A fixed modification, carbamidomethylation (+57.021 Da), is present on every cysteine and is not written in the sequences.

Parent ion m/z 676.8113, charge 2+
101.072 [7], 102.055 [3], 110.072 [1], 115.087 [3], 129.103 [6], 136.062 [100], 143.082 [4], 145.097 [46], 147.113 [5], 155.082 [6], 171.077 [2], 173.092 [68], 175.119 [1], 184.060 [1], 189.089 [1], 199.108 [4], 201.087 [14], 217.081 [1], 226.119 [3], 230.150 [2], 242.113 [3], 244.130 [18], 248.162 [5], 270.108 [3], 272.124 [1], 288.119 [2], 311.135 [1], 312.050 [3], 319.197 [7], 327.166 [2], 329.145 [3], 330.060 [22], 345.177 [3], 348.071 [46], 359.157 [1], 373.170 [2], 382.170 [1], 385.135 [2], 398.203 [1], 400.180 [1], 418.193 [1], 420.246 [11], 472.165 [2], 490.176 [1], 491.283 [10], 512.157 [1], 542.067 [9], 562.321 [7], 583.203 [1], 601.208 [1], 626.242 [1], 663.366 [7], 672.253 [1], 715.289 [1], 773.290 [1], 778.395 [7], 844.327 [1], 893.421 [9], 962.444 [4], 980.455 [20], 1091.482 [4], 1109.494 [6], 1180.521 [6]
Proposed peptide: TAAESDDTAATATK (very high)
Mods: none
Molecular formula: C53H89N15O26
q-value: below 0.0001
From protein: HMG box domain-containing protein (NCU02695, Q7SH34)
Protein positions: 61-74
Residues whose order the peaks leave open: T1-A2
Annotated peaks:
101.072 [7] = ?, 102.055 [3] = Imm-E, 110.072 [1] = ?, 115.087 [3] = int(AA-CO), 129.103 [6] = y1-H2O, 136.062 [100] = ?, 143.082 [4] = int(AA), 145.097 [46] = a2, 147.113 [5] = y1, 155.082 [6] = b2-H2O, 171.077 [2] = ?, 173.092 [68] = b2, 175.119 [1] = ?, 184.060 [1] = ?, 189.089 [1] = int(ES-CO), 199.108 [4] = ?, 201.087 [14] = int(AE), 217.081 [1] = int(ES), 226.119 [3] = b3-H2O, 230.150 [2] = y2-H2O, 242.113 [3] = ?, 244.130 [18] = b3, 248.162 [5] = y2, 270.108 [3] = int(AES-H2O), 272.124 [1] = int(AAE), 288.119 [2] = int(AES), 311.135 [1] = ?, 312.050 [3] = ?, 319.197 [7] = y3, 327.166 [2] = ?, 329.145 [3] = ?, 330.060 [22] = ?, 345.177 [3] = a4, 348.071 [46] = ?, 359.157 [1] = int(AAES), 373.170 [2] = b4, 382.170 [1] = ?, 385.135 [2] = ?, 398.203 [1] = ?, 400.180 [1] = ?, 418.193 [1] = ?, 420.246 [11] = y4, 472.165 [2] = ?, 490.176 [1] = ?, 491.283 [10] = y5, 512.157 [1] = ?, 542.067 [9] = ?, 562.321 [7] = y6, 583.203 [1] = ?, 601.208 [1] = ?, 626.242 [1] = ?, 663.366 [7] = y7, 672.253 [1] = b7-H2O, 715.289 [1] = ?, 773.290 [1] = b8-H2O, 778.395 [7] = y8, 844.327 [1] = b9-H2O, 893.421 [9] = y9, 962.444 [4] = y10-H2O, 980.455 [20] = y10, 1091.482 [4] = y11-H2O, 1109.494 [6] = y11, 1180.521 [6] = ?

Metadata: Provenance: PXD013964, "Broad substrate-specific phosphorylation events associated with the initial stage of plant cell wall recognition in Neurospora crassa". The sample was sourced from Neurospora crassa. Recorded for this sample: strain: FGSC 2489; genotype: wild type; medium: Vogel's salts, pre-grown on 2% sucrose; treatment: D-galacturonic acid + L-rhamnose; dose: 1 mM each; time: 2 minute. Digest: trypsin. Mass spectrometer: Q Exactive.